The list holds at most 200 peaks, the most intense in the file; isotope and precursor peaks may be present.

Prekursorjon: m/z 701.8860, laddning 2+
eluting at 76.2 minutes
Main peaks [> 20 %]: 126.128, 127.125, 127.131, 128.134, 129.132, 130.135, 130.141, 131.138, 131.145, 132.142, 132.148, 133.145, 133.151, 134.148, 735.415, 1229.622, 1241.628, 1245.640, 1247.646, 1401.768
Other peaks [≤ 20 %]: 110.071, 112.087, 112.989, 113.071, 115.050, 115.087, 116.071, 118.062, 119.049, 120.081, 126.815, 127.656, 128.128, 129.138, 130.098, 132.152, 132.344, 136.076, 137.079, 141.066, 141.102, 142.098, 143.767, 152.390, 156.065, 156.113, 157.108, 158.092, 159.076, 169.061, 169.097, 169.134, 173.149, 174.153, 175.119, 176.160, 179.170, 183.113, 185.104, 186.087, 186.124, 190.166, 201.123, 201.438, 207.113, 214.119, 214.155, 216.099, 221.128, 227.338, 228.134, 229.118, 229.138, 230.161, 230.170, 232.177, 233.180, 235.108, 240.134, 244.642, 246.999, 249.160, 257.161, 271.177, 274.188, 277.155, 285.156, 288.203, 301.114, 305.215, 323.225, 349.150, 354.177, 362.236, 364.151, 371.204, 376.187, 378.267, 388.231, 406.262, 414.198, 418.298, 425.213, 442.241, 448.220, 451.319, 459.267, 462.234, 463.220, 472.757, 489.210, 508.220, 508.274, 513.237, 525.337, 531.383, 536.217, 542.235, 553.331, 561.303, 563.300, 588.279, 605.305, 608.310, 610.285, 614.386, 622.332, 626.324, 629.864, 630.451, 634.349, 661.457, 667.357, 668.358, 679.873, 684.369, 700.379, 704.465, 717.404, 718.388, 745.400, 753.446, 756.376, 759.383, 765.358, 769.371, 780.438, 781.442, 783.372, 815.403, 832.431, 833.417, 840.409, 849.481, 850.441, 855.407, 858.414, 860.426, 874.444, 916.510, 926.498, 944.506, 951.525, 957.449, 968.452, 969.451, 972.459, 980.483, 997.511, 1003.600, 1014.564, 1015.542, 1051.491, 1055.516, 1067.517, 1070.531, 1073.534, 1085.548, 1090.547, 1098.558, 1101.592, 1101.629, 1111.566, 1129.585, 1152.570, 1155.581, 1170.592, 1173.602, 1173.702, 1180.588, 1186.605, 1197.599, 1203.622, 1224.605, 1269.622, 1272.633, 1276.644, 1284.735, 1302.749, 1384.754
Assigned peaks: 175.119: y1 +R, 274.188: y2 +V, 388.231: y3 +N, 459.267: y4 +A, 622.332: y5 +Y, 735.415: y6 +L, 850.441: y7 +D, 997.511: y8 +F, 406.262: b1 +(tmtpro)-T, 553.331: b2 +F, 668.358: b3 +D, 781.442: b4 +L, 944.506: b5 +Y, 1015.542: b6 +A, 1129.585: b7 +N, 157.108: y1-H2O, 158.092: y1-NH3, 257.161: y2-NH3, 371.204: y3-NH3, 442.241: y4-NH3, 605.305: y5-NH3, 718.388: y6-NH3, 832.431: y7-H2O, 833.417: y7-NH3, 980.483: y8-NH3, 926.498: b5-H2O, 1111.566: b7-H2O, 378.267: a1, 525.337: a2, 753.446: a4, 916.510: a5, 1101.592: a7, 285.156: int. ANV, 349.150: int. YAN, 376.187: int. FDL, 448.220: int. YANV, 462.234: int. LYAN, 463.220: int. DLYA, 112.087: imm. R-NH3, 120.081: imm. F, 136.076: imm. Y, 305.215: tag ion, 126.128: tag reporter, 127.125: tag reporter, 127.131: tag reporter, 128.128: tag reporter, 128.134: tag reporter, 129.132: tag reporter, 129.138: tag reporter, 130.135: tag reporter, 130.141: tag reporter, 131.138: tag reporter, 131.145: tag reporter, 132.142: tag reporter, 132.148: tag reporter, 132.152: tag reporter, 133.145: tag reporter, 133.151: tag reporter, 134.148: tag reporter, 137.079: imm. Y isotope
Leading candidate: (tmtpro)-TFDLYANVR (99%)
Modifications: a TMTpro tag on the N-terminus
Molecular formula: C58[13C]7H100N14[15N]2O18
Calculated monoisotopic mass: 1401.7577 Da
Intensity explained: 57%
Backbone bonds with an ion: 8 of 8
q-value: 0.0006
Taxon: Rattus norvegicus
Order taken from the database: none

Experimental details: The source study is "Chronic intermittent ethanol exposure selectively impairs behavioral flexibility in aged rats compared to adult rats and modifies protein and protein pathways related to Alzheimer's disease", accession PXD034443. Sample source (organism): Rattus norvegicus. The sample: material: hippocampus; time: young adult (8 weeks old at start); tmt mix: ethanol gavage and water gavage rats; fraction: 7. Digestion of the proteins employed trypsin. Source instrument: Q Exactive HF.